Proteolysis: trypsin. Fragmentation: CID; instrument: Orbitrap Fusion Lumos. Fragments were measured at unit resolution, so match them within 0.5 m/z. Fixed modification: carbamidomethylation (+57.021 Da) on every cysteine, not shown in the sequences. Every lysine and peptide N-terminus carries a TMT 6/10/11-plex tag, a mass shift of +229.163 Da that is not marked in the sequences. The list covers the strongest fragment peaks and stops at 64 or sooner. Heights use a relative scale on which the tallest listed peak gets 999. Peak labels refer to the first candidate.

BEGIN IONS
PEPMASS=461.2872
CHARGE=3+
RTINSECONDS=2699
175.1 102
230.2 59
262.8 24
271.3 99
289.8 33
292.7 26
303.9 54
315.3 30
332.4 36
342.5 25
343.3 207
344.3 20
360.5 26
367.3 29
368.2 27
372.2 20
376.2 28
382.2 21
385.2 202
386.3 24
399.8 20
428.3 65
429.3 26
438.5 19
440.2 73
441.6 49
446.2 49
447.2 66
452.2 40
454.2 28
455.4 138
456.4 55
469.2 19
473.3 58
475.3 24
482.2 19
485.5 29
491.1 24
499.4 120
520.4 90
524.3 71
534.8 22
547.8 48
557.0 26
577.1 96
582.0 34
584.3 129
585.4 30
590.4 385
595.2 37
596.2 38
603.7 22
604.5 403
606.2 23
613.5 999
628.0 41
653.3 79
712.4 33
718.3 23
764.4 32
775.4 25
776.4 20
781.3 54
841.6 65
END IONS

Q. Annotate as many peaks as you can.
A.
175.1,y1
385.2,y3
271.3,y4(2+)
520.4,y8(2+)
343.3,b1
584.3,b3
712.4,b4
841.6,b5
499.4,b6(2+)
547.8,b7(2+)
604.5,b8(2+)
367.3,y3-H2O
315.3,a1
428.3,a2
386.3,y3 M+1
585.4,b3 M+1

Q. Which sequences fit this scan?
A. LLQQERPIR
Reliability: 99%

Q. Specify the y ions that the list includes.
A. y1, y3, y4 and y8.

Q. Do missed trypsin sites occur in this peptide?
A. No missed cleavages.

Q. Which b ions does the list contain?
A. b1, b3, b4, b5, b6, b7 and b8.